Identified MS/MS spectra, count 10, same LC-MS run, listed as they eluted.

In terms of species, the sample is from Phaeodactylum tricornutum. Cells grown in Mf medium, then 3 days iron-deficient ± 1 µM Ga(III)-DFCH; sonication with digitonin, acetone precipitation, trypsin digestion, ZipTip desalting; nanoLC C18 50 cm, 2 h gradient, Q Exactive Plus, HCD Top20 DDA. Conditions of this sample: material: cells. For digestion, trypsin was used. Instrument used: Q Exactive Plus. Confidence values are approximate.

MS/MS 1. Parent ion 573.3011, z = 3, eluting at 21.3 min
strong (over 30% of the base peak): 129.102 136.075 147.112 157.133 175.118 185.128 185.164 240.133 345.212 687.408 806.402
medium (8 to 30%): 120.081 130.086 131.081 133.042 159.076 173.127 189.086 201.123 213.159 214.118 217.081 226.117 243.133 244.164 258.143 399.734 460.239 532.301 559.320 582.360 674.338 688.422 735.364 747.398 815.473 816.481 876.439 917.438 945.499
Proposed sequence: GTVIEVDKESQGTVQK 90%
Source protein: Chloride channel protein (PHATRDRAFT_43785, B7FTG7); Location: 183-198
What each peak is: y1-H2O+ 129.10, y1-NH3+ 130.09, a2+ 131.08, y1+ 147.11, b2+ 159.08, b3-H2O+ 240.13, b3+ 258.14, y5+ 532.30, y12++ 674.34, y7+ 747.40, y8+ 876.44

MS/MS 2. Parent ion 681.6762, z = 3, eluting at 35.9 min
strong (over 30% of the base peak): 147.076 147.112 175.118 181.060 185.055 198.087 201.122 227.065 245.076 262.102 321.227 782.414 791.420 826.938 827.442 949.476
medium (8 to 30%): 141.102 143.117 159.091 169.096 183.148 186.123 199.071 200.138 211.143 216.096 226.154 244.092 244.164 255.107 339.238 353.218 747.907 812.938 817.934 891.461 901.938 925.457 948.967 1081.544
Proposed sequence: KPLWQTERPTISGSAEDQ 90%
Source protein: Uncharacterized protein (PTTT1_LOCUS37018, A0A8J9TSZ6); Location: 403-420
What each peak is: y1+ 147.08, imm W 159.09, internal PL-CO 183.15, internal GSA-H2O 198.09, internal IS 201.12, internal PL 211.14, internal GSA 216.10, b2+ 226.15, y2-H2O+ 244.09, y2-NH3+ 245.08, y2+ 262.10, b3-H2O+ 321.23, b3+ 339.24, b13++ 747.91, b14-H2O++ 782.41, b14++ 791.42, b15-H2O++ 817.93, b15++ 826.94, b15++ iso1 827.44, b16++ 891.46, b17++ 948.97, b17++ iso1 949.48

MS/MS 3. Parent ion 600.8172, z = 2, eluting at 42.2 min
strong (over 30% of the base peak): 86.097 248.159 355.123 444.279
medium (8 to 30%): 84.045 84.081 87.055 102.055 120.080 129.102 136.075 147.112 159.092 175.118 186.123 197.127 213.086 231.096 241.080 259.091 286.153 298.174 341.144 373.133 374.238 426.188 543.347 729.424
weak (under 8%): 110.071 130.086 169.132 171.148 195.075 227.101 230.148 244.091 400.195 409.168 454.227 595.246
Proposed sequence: EENVWVPVTK 99%
Source protein: Small ribosomal subunit protein uS5 (PTTT1_LOCUS50395, A0A8J9TYP1); Location: 41-50
What each peak is: imm E-H2O 84.05, imm K-NH3 84.08, imm N 87.06, a1+ 102.06, y1-H2O+ 129.10, y1-NH3+ 130.09, y1+ 147.11, imm W 159.09, internal VP-CO 169.13, internal VP 197.13, y2-H2O+ 230.15, a2+ 231.10, b2-H2O+ 241.08, internal EN 244.09, y2+ 248.16, b2+ 259.09, internal VW 286.15, internal PVT 298.17, b3-H2O+ 355.12, b3+ 373.13, internal NVW 400.20, y4+ 444.28, y5+ 543.35, y6+ 729.42

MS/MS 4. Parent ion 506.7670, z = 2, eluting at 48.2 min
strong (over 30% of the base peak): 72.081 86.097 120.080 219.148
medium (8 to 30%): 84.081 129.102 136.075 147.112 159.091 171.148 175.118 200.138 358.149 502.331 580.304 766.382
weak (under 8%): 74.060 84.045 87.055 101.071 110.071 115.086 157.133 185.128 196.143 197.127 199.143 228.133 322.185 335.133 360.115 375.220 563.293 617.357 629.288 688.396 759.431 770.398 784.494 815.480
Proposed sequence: FVWGNYVK 90%
Source protein: alpha-1,2-Mannosidase (PTTT1_LOCUS30248, A0A8J9SZ04); Location: 36-43
What each peak is: imm V 72.08, imm K-NH3 84.08, imm N 87.06, imm F 120.08, y1-H2O+ 129.10, imm Y 136.08, y1+ 147.11, imm W 159.09, a2+ 219.15, internal GNY 335.13, internal WGN 358.15, y5-NH3+ 563.29, y5+ 580.30, y6+ 766.38

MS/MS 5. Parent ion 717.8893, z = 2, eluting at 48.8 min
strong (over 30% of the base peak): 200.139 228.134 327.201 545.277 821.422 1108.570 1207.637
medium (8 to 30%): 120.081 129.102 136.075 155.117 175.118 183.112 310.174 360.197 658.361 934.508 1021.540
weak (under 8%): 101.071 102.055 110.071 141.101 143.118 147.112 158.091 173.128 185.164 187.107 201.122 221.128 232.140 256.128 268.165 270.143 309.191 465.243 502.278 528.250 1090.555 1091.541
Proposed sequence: NLVSSIYIGQGAGR 99%
Source protein: Homoserine dehydrogenase (PTTT1_LOCUS54765, A0A8J9TFZ9); Location: 313-326
What each peak is: imm Q 101.07, imm Y 136.08, y1-NH3+ 158.09, internal SI-CO 173.13, y1+ 175.12, internal SI-H2O 183.11, internal VS 187.11, a2+ 200.14, internal SI 201.12, b2+ 228.13, y2+ 232.14, b3-H2O+ 309.19, b3-NH3+ 310.17, b3+ 327.20, y4+ 360.20, y6-NH3+ 528.25, y6+ 545.28, y7+ 658.36, y8+ 821.42, y9+ 934.51, y10+ 1021.54, y11-H2O+ 1090.56, y11-NH3+ 1091.54, y11+ 1108.57, y12+ 1207.64

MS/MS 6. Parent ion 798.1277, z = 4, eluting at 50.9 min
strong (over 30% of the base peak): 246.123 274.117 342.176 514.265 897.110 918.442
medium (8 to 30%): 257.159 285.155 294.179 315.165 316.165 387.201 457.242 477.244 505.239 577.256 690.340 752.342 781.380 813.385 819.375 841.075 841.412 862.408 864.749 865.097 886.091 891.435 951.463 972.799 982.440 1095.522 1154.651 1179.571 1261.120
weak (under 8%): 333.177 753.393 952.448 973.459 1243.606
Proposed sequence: SWYPAFAIGM[Oxidation]RPQNYGRPEGFGQTEEGK 90%
Source protein: Glutathione S-transferase (PTTT1_LOCUS40471, A0A8J9XAF6); Location: 105-132
What each peak is: a2+ 246.12, b2+ 274.12, y3-H2O+ 315.17, internal PAF 316.17, y3+ 333.18, internal PAFA 387.20, b6+ 752.34, y22+++ 813.39, y23+++ 862.41, y24+++ 886.09, y25+++ 918.44, y9+ 952.45, y26+++ 972.80

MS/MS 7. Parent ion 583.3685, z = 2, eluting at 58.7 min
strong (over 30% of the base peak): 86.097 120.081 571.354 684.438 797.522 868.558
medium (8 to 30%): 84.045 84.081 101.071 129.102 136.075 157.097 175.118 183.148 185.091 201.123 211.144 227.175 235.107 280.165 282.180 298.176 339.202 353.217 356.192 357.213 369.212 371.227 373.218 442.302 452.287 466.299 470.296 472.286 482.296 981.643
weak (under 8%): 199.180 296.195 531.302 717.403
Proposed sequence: SPLALIVVPTR 99%
Source protein: ATP-dependent RNA helicase (PHATRDRAFT_43245, B7FR43); Location: 938-948
What each peak is: imm L/I 86.10, a2+ 157.10, y1+ 175.12, internal PL-CO 183.15, b2+ 185.09, internal LI-CO 199.18, internal PL 211.14, internal LI 227.18, b3-H2O+ 280.17, internal PLA 282.18, internal VVP 296.20, b3+ 298.18, y3-NH3+ 356.19, b4+ 369.21, y3+ 373.22, y4+ 472.29, b5+ 482.30, y5+ 571.35, y6+ 684.44, y7+ 797.52, y8+ 868.56, y9+ 981.64

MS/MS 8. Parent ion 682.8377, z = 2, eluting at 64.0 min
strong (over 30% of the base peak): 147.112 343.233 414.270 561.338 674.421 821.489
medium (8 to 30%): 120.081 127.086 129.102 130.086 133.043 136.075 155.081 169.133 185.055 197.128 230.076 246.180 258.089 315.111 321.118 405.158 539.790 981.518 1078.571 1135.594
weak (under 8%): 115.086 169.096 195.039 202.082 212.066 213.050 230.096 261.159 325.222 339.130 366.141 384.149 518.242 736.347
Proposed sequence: DNGPC[Carbamidomethyl]FLFAPVK 99%
Source protein: Transketolase-like pyrimidine-binding domain-containing protein (PTTT1_LOCUS10508, A0A8J9SH34); Location: 582-593
What each peak is: imm F 120.08, internal GP-CO 127.09, y1-H2O+ 129.10, y1-NH3+ 130.09, imm C(cam) 133.04, y1+ 147.11, internal GP 155.08, internal AP 169.10, internal PV-CO 169.13, internal PV 197.13, a2+ 202.08, b2-H2O+ 212.07, b2-NH3+ 213.05, b2+ 230.08, internal PC[Carbamidomethyl]-CO 230.10, y2+ 246.18, internal PC[Carbamidomethyl] 258.09, internal FL 261.16, internal GPC[Carbamidomethyl] 315.11, y3-H2O+ 325.22, y3+ 343.23, b4-H2O+ 366.14, b4+ 384.15, internal PC[Carbamidomethyl]F 405.16, y4+ 414.27, internal PC[Carbamidomethyl]FL 518.24, y9++ 539.79, y5+ 561.34, y6+ 674.42, internal PC[Carbamidomethyl]FLFA 736.35, y7+ 821.49, y8+ 981.52, y9+ 1078.57, y10+ 1135.59

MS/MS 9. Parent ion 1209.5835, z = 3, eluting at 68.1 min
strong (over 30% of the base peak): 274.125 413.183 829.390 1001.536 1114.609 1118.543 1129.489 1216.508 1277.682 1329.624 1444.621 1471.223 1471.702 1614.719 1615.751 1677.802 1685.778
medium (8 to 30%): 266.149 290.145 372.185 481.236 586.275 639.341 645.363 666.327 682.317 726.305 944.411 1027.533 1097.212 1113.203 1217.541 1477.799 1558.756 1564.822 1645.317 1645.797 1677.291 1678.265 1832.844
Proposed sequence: C[Carbamidomethyl]LPPAM[Oxidation]PGVTFLSGGTSEEDSSIYLNEINKIDR 90%
Source protein: Fructose-bisphosphate aldolase (FbaC5, B7GE67); Location: 299-331
What each peak is: internal PPA 266.15, b2+ 274.13, y2+ 290.15, internal PPAM[Oxidation] 413.18, y10++ 639.34, y5+ 645.36, y8+ 1001.54, y9+ 1114.61, y31+++ 1118.54, y10+ 1277.68, y27++ 1471.22, y12+ 1477.80, y13+ 1564.82, y31-CH4SO++ 1645.32, y31++ 1677.29, y31++ iso1 1677.80

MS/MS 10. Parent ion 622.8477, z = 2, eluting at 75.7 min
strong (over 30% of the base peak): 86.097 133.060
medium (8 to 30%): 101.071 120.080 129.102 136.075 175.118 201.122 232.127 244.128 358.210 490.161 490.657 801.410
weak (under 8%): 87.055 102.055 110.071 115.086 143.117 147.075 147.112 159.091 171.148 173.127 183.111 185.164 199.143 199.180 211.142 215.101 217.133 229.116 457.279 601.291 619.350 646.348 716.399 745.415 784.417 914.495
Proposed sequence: LSLGGEPFIVVN 90%
Source protein: Ribosomal protein S8 (rps8, F1DGN4); Location: 114-125
What each peak is: imm L/I 86.10, imm N 87.06, imm E 102.06, imm F 120.08, y1+ 133.06, internal VV-CO 171.15, a2+ 173.13, b2-H2O+ 183.11, internal VV 199.14, b2+ 201.12, y2-NH3+ 215.10, y2+ 232.13, internal PFI 358.21, internal PFIV 457.28, b8+ 801.41, b9+ 914.50